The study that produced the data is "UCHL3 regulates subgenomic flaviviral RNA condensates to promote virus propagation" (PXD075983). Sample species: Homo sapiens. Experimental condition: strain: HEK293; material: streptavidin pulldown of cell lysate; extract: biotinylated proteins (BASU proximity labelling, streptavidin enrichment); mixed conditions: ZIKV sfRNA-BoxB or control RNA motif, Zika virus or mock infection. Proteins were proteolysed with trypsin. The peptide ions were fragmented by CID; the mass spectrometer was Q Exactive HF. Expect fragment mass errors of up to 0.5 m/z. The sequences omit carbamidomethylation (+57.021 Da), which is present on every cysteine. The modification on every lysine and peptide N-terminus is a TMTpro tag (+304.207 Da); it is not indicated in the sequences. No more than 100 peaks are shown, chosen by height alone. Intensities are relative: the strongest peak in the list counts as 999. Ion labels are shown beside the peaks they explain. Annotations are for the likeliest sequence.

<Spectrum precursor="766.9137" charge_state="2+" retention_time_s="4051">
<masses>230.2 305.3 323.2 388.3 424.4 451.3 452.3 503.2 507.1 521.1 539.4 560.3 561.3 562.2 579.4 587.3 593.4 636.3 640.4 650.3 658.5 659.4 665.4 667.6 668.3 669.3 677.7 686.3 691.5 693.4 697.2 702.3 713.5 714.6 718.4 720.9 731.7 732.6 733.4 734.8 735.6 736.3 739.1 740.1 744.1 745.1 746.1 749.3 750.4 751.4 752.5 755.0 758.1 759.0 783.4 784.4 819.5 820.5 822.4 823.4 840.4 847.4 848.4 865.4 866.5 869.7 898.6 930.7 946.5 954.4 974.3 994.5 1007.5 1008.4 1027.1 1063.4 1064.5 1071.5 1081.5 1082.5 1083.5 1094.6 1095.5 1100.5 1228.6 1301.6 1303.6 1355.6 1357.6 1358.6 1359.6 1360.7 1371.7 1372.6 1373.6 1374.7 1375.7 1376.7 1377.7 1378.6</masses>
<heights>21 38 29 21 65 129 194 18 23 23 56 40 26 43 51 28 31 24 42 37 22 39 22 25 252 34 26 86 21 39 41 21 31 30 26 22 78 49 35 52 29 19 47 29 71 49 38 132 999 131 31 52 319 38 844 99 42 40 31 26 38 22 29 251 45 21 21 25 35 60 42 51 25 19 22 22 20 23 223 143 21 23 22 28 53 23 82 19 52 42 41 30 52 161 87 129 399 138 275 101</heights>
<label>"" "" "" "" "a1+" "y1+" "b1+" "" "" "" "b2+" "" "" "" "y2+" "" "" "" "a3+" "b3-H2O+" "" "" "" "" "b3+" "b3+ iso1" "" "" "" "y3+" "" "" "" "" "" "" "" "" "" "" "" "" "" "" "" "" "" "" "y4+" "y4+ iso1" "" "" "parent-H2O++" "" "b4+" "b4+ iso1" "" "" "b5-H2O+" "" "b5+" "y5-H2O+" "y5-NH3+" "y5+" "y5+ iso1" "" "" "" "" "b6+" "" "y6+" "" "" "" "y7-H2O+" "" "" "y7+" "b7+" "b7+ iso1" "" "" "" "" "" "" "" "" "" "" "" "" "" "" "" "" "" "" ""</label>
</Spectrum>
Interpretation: FSEN(deam)GNQK
How sure: near certain
Theoretical neutral mass: 1531.8128 Da; Error: +0.1 ppm; Explained intensity: 54%; Cleavages seen: 7 of 7; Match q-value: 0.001; From protein: Hyaluronan mediated motility receptor (HMMR, O75330); Protein positions: 154-161; Protein's organism: Homo sapiens; Order taken from the database: none